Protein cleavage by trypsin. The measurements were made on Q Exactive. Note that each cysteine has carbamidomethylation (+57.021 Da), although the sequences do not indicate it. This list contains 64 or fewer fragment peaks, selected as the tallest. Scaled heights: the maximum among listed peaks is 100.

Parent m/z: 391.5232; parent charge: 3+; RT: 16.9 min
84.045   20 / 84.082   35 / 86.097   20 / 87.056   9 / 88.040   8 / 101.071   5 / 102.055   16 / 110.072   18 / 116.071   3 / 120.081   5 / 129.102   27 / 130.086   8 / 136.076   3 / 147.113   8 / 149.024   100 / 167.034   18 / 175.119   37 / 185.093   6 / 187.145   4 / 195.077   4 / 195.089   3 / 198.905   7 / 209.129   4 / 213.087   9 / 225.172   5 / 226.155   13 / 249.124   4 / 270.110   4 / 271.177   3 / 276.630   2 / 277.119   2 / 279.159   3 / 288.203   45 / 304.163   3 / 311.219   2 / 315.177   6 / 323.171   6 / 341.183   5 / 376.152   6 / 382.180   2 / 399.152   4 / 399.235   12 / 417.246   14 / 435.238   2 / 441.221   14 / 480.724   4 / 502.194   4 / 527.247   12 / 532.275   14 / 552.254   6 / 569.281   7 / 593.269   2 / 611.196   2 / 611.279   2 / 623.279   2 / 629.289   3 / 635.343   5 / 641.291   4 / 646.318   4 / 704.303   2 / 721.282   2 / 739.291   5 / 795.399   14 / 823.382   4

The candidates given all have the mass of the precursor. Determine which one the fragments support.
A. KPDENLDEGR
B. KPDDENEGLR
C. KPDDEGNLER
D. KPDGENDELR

Selected: D, KPDGENDELR.

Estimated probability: 0.99
Assigned peaks: E-H2O immonium (84.045) | K-NH3 immonium (84.082) | L/I immonium (86.097) | N immonium (87.056) | D immonium (88.040) | E immonium (102.055) | y1 (175.119) | y3++ (209.129) | b2 (226.155) | int(PDG) (270.110) | y2-NH3 (271.177) | y2 (288.203) | b3-H2O (323.171) | b3 (341.183) | int(PDGE) (399.152) | y3-H2O (399.235) | y3 (417.246) | b5 (527.247) | y4 (532.275) | b6-H2O (623.279) | y5-NH3 (629.289) | b6 (641.291) | y5 (646.318) | b7-NH3 (739.291)